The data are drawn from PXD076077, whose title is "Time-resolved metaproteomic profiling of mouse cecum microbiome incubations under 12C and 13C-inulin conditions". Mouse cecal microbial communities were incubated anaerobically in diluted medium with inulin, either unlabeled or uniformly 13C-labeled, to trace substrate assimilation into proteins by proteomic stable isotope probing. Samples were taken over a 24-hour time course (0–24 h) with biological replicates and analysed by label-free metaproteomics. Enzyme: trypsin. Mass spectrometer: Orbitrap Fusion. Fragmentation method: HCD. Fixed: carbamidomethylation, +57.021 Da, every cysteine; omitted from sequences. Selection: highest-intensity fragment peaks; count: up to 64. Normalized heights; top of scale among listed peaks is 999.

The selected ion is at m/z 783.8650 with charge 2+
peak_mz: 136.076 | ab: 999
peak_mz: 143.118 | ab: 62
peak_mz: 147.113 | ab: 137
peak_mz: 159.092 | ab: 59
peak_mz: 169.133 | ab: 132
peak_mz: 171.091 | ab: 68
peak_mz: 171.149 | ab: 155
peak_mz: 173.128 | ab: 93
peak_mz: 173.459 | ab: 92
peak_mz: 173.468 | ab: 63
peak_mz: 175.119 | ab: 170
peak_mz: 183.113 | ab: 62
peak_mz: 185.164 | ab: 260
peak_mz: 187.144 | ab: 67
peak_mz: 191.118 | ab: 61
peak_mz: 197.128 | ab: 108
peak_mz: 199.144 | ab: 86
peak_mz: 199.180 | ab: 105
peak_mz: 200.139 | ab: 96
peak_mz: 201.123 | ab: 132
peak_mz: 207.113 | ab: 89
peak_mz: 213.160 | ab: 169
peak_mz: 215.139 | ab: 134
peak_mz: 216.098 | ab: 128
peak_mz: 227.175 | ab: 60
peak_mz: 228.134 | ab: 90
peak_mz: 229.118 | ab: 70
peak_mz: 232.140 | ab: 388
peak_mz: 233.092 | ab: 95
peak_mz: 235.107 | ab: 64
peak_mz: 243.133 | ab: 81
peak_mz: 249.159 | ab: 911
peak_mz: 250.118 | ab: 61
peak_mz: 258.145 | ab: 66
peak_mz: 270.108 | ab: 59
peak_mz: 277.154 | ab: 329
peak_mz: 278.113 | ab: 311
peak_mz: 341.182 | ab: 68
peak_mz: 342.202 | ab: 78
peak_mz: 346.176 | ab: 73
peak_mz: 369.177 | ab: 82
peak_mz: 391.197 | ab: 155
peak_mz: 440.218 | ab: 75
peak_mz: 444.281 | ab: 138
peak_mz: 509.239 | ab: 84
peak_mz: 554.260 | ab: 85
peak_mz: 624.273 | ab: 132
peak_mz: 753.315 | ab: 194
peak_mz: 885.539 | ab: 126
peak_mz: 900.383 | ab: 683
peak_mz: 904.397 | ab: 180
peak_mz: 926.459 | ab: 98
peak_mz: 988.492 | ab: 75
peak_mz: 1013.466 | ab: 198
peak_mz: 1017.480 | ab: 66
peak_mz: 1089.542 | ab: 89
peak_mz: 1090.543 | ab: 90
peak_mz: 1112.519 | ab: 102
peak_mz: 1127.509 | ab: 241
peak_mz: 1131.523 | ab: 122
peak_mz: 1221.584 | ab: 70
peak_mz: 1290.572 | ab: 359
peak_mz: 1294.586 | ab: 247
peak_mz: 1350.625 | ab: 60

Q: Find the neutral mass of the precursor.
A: 1565.715 Da, the result of (m/z minus 1.00728) times 2.

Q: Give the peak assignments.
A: imm Y at 136.076; y1+ at 175.119; internal-NI-CO at 200.139; internal-NI at 228.134; y2+ at 232.140; a2+ at 249.159; internal-YN-CO at 250.118; b2+ at 277.154; internal-YN at 278.113; internal-IYN at 391.197; b3+ at 440.218; b4+ at 554.260; y5+ at 624.273; y6+ at 753.315; y7+ at 900.383; y8+ at 1013.466; y9+ at 1127.509; y10+ at 1290.572

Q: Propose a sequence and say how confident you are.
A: YIYNIFENYDGR, secure

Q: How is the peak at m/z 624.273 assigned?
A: The peak at m/z 624.273 comes from y5+, that is, the last 5 residues (NYDGR), charge 1+.

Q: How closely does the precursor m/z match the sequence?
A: Since the calculated m/z is 783.8648, the error works out to +0.2 ppm.

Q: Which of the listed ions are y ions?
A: y1, y2, y5, y6, y7, y8, y9 and y10.

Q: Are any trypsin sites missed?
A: No missed cleavages.